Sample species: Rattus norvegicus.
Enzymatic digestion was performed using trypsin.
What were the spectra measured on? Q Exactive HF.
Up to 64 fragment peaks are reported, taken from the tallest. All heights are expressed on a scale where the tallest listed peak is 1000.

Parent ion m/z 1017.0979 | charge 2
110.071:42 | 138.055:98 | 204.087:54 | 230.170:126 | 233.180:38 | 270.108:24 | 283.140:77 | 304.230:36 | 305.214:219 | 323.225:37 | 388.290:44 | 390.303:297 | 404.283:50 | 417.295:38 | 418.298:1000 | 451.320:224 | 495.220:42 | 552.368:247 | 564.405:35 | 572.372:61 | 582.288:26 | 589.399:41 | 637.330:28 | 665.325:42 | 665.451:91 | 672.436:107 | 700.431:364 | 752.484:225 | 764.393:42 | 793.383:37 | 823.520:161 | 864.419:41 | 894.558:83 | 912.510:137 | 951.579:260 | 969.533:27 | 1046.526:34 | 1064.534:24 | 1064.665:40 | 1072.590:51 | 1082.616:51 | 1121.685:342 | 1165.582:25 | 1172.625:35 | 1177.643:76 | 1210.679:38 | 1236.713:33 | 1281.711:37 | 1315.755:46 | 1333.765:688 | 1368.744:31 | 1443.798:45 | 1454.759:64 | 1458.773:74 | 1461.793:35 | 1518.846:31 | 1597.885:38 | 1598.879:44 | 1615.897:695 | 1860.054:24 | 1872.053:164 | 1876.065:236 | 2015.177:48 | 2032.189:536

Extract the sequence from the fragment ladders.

The precursor is at m/z 1017.0979, its charge is 2+, and its neutral mass is 2032.181 Da.

y series read C-terminus first; origin at water plus a proton (19.018):
y1 451.320: +432.302 = K(+304.21)
y2 552.368: +101.048 = T
y3 665.451: +113.083 = L/I
y4 752.484: +87.033 = S
y5 823.520: +71.036 = A
y6 894.558: +71.038 = A
y7 951.579: +57.021 = G
y8 1064.665: +113.086 = L/I
y9 1121.685: +57.020 = G
y10 1236.713: +115.028 = possibly D
y11 1333.765: +97.052 = P
y13 1518.846: +185.081 = a mass that would fit A + N, or G + Q
y14 1615.897: +97.051 = P
From the last y ion to the intact peptide (MH+): 417.29 = L/I with the terminal +304.21

With a proton (1.007) as the starting point, the b ladder from the N-terminus reads:
b1 418.298: +417.291 = L/I with the terminal +304.21
b3 572.372: +154.074 = a mass that would fit G + P
b4 700.431: +128.059 = Q
b6 912.510: +212.079 = a mass that would fit D + P
b7 969.533: +57.023 = G
b8 1082.616: +113.083 = L/I
b? 1210.679: +128.063 = a mass that would fit Q, or A + G
b? 1281.711: +71.032 = A
b? 1368.744: +87.033 = S
The gap from the last b ion to the whole peptide (MH+, less water) is 646.43, which corresponds to residues left unassigned

Given the precursor mass, the b ion at 572.372 and the y ion at 1518.846 break bonds that are 57.02 apart: G

Together the steps give [TMTpro]-LPGQP<gap 115.028>GLGAASLTK[TMTpro], with each open stretch written as its mass. Read L as L or I.

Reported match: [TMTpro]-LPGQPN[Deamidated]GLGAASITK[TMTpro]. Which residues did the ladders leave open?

115.028 Da is N[Deamidated], whose residues add up to 115.027.
Total: 2032.181 Da calculated, 2032.181 Da from the precursor.

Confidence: near certain, 99%
Interpreted peaks: internal-PN[Deamidated]G 270.108, internal-PGQ 283.140, tag ion 305.214, a1 390.303, b1 418.298, y1 451.320, internal-PGQPN[Deamidated] 495.220, y2 552.368, b3 572.372, y3 665.451, a4 672.436, b4 700.431, y4 752.484, y5 823.520, y6 894.558, b6 912.510, y7 951.579, b7 969.533, y8 1064.665, b8 1082.616, y9 1121.685, b10 1210.679, y10 1236.713, b11 1281.711, y11-H2O 1315.755, y11 1333.765, b12 1368.744, y13 1518.846, y14-H2O 1597.885, y14-NH3 1598.879, y14 1615.897